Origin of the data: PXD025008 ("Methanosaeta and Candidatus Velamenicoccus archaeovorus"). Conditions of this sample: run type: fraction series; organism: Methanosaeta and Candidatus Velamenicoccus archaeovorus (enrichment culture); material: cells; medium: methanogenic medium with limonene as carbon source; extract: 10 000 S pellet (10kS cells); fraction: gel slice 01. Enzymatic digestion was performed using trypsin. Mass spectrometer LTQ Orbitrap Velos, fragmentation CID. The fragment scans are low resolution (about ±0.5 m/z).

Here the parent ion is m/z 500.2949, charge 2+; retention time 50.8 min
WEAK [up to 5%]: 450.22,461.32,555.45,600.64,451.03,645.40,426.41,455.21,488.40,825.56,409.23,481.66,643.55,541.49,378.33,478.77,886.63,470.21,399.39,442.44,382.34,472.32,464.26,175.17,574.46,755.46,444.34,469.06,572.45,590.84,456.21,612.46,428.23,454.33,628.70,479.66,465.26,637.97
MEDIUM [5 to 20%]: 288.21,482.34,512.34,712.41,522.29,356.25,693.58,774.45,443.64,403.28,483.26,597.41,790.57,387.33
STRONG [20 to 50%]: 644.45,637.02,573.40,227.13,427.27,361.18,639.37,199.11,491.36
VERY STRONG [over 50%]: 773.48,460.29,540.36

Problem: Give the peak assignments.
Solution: 175.17 = y1, 199.11 = a2, 227.13 = b2, 288.21 = y2, 356.25 = b3, 403.28 = y3, 409.23 = b4-H2O, 427.27 = b4, 428.23 = b4 isotope, 443.64 = y8^2+, 460.29 = y4, 461.32 = y4 isotope, 491.36 = parent-H2O^2+, 512.34 = a5, 522.29 = b5-H2O, 540.36 = b5, 541.49 = b5 isotope, 555.45 = y5-H2O, 573.40 = y5, 574.46 = y5 isotope, 597.41 = b6, 644.45 = y6, 645.40 = y6 isotope, 712.41 = b7, 755.46 = y7-H2O, 773.48 = y7, 774.45 = y7 isotope, 825.56 = b8, 886.63 = y8

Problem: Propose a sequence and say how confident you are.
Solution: LLEAIGDLR (almost certain)